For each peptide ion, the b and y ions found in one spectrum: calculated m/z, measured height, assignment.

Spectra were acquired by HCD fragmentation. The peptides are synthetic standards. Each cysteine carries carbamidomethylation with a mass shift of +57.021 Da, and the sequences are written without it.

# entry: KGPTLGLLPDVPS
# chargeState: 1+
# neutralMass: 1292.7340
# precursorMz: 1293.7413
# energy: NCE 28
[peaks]
497.308 (8.0) [b5]
514.251 (4.0) [y5]
554.330 (4.0) [b6]
627.335 (3.0) [y6]
667.414 (20.0) [b7]
780.498 (100.0) [b8]
877.551 (3.0) [b9]
992.578 (30.0) [b10]
1091.646 (60.0) [b11]
1108.625 (2.0) [y11]
1165.646 (3.0) [y12]
1188.699 (2.0) [b12]

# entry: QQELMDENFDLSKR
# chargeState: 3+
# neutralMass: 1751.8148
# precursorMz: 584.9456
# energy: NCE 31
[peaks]
175.119 (21.0) [y1]
252.169 (6.0) [y4^2+]
257.124 (8.0) [b2]
303.214 (5.0) [y2]
309.682 (5.0) [y5^2+]
383.216 (15.0) [y6^2+]
386.167 (4.0) [b3]
390.246 (29.0) [y3]
440.238 (16.0) [y7^2+]
499.251 (5.0) [b4]
503.330 (36.0) [y4]
504.759 (23.0) [y8^2+]
562.273 (78.0) [y9^2+]
618.357 (71.0) [y5]
627.793 (100.0) [y10^2+]
630.292 (2.0) [b5]
684.335 (43.0) [y11^2+]
745.319 (5.0) [b6]
748.856 (32.0) [y12^2+]
765.425 (42.0) [y6]
874.361 (3.0) [b7]
879.468 (27.0) [y7]
988.404 (2.0) [b8]
1008.511 (15.0) [y8]
1123.538 (20.0) [y9]
1254.578 (6.0) [y10]

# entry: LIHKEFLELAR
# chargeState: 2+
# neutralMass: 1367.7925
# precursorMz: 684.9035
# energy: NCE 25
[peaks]
175.119 (3.0) [y1]
227.175 (1.0) [b2]
246.156 (1.0) [y2]
301.187 (5.0) [y5^2+]
359.240 (4.0) [y3]
364.234 (21.0) [b3]
488.283 (3.0) [y4]
492.329 (9.0) [b4]
503.290 (3.0) [y8^2+]
571.819 (100.0) [y9^2+]
601.367 (2.0) [y5]
621.372 (5.0) [b5]
628.362 (8.0) [y10^2+]
748.435 (8.0) [y6]
768.440 (2.0) [b6]
877.478 (24.0) [y7]
881.524 (2.0) [b7]
1005.573 (22.0) [y8]
1010.567 (2.0) [b8]
1142.632 (7.0) [y9]

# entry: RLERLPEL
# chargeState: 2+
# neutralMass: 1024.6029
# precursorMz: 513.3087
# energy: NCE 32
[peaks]
132.102 (33.3) [y1]
278.172 (66.7) [b4^2+]
358.197 (66.7) [y3]
447.761 (100.0) [b7^2+]
869.509 (66.7) [y7]

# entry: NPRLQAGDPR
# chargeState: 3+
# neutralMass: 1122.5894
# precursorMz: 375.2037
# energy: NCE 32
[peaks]
175.119 (14.0) [y1]
272.172 (100.0) [y2]
368.204 (2.0) [b3]
444.220 (3.0) [y4]
481.288 (3.0) [b4]
515.257 (4.0) [y5]
609.347 (2.0) [b5]

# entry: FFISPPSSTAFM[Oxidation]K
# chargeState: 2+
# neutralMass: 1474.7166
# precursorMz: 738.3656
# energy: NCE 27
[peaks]
147.113 (1.0) [y1]
294.148 (2.0) [y2]
295.144 (80.0) [b2]
408.228 (20.0) [b3]
441.217 (2.0) [y3]
442.713 (3.0) [y8^2+]
491.239 (85.0) [y9^2+]
495.260 (20.0) [b4]
512.254 (2.0) [y4]
534.755 (11.0) [y10^2+]
591.297 (3.0) [y11^2+]
592.313 (2.0) [b5]
613.301 (2.0) [y5]
664.831 (1.0) [y12^2+]
700.333 (2.0) [y6]
787.365 (3.0) [y7]
884.418 (21.0) [y8]
964.477 (1.0) [b9]
981.471 (100.0) [y9]
1068.503 (59.0) [y10]
1181.587 (19.0) [y11]
1182.583 (8.0) [b11]

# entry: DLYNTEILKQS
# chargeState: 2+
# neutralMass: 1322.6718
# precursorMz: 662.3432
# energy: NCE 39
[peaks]
106.050 (16.7) [y1]
229.118 (76.7) [b2]
234.108 (53.3) [y2]
362.203 (100.0) [y3]
392.182 (13.3) [b3]
475.287 (30.0) [y4]
506.225 (3.3) [b4]
588.372 (10.0) [y5]
607.272 (6.7) [b5]
717.414 (3.3) [y6]
736.315 (3.3) [b6]
818.462 (6.7) [y7]
932.505 (6.7) [y8]

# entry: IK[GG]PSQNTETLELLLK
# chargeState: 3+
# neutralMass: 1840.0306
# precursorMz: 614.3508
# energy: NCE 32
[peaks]
147.113 (27.0) [y1]
187.144 (8.0) [y3^2+]
260.197 (24.0) [y2]
334.690 (4.0) [b5^2+]
356.229 (68.0) [b2]
373.281 (21.0) [y3]
391.711 (6.0) [b6^2+]
442.235 (10.0) [b7^2+]
486.365 (22.0) [y4]
540.314 (4.0) [b4]
615.408 (36.0) [y5]
668.373 (35.0) [b5]
728.492 (34.0) [y6]
743.412 (8.0) [y13^2+]
782.416 (23.0) [b6]
829.539 (100.0) [y7]
864.481 (6.0) [y14^2+]
883.463 (7.0) [b7]
958.582 (50.0) [y8]
1059.630 (15.0) [y9]
1173.672 (11.0) [y10]